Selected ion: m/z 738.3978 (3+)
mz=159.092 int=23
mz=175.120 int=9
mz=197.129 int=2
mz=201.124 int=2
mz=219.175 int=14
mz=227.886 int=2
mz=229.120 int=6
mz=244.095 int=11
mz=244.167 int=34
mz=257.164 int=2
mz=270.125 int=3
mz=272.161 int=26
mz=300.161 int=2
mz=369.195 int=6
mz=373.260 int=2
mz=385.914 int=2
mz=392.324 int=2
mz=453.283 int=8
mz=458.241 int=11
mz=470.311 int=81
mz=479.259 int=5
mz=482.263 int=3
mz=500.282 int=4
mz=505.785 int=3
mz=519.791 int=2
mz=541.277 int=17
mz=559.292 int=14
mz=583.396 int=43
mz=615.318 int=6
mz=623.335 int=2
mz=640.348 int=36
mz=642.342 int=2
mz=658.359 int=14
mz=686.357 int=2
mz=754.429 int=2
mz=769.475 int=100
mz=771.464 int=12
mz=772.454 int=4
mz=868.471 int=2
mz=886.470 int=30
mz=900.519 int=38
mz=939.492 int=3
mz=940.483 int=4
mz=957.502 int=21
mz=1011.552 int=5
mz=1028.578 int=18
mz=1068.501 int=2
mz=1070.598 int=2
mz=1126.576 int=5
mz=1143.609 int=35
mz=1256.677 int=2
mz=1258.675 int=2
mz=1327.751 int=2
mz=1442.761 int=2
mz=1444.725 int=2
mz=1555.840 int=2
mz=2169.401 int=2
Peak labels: 159.092 = immonium W | 175.120 = y1+ | 197.129 = int PV | 201.124 = int TV | 229.120 = int LD | 244.095 = int DQ | 244.167 = a2+ | 257.164 = y2-NH3+ | 272.161 = b2+ | 373.260 = y3+ | 453.283 = y4-NH3+ | 458.241 = b3+ | 470.311 = y4+ | 541.277 = b4-H2O+ | 559.292 = b4+ | 583.396 = y5+ | 640.348 = b5-H2O+ | 658.359 = b5+ | 769.475 = y6+ | 868.471 = b7-H2O+ | 886.470 = b7+ | 900.519 = y7+ | 939.492 = b8-H2O+ | 957.502 = b8+ | 1011.552 = y8-NH3+ | 1028.578 = y8+ | 1070.598 = b9+ | 1126.576 = y9-NH3+ | 1143.609 = y9+ | 1256.677 = y10+ | 1442.761 = y12+ | 1444.725 = b12+ | 1555.840 = y13+
Suggested sequence: (cam)-TLWTVLDAIDQMWLPVVR - 0.60
Measured neutral mass: 2212.172 Da

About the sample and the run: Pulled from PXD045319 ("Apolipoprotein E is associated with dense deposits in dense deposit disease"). Origin (species): Homo sapiens. Sample details: material: laser-microdissected glomeruli (FFPE kidney biopsy); clinical group: C3 glomerulonephritis. Digestion was done with trypsin.